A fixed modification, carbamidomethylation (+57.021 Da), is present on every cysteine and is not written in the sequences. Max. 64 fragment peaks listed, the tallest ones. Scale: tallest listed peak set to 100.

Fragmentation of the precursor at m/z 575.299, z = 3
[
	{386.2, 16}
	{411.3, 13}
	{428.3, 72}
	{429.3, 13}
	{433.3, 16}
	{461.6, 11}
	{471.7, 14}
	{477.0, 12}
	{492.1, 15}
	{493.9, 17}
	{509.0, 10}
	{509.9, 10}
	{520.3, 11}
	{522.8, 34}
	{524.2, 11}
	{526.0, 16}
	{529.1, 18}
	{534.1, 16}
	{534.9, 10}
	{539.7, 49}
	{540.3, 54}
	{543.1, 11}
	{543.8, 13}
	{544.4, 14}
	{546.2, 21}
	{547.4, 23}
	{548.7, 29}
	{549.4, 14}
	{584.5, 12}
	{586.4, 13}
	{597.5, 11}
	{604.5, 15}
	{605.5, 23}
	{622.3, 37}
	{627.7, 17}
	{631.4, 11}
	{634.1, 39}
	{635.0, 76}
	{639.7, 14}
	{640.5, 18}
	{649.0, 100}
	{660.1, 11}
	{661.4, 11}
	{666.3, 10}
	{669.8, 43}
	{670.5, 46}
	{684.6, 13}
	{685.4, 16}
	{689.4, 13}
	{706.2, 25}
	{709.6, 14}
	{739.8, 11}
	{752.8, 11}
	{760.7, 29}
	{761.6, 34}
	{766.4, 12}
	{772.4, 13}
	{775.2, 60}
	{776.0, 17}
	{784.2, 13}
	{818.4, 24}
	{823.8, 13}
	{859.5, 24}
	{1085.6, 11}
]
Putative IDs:
1) ASARPRPESSQEPK(fo)R - 85%
2) anything else - 15%
PTMs: formylation on K14
Calculated monoisotopic mass: 1722.8761 Da
Bond coverage: 9 of 14
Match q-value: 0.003
Protein match: Protein bassoon (Bsn, O88737)
Taxon: Mus musculus
Peak identities: 386.2 [b(4)], 428.3 [y(3)], 429.3 [y(3) isotope], 477.0 [b(9)^2], 520.3 [b(10)^2], 522.8 [y(13)^3], 584.5 [b(11)^2], 622.3 [b(6)-NH3], 649.0 [b(12)^2], 669.8 [y(11)^2], 685.4 [y(5)], 772.4 [y(6)], 775.2 [b(14)^2], 859.5 [y(7)], 1085.6 [y(9)]

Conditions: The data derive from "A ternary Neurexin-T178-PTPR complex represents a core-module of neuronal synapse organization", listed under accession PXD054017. Species in the dataset: Mus musculus and Rattus norvegicus. Conditions of this sample: material: brain membrane fraction; treatment: affinity purification with anti-RTN4R; method: Orbitrap Elite, CID top10. Enzyme used for proteolysis: trypsin. Fragment masses are of low resolution, good to about 0.5 m/z.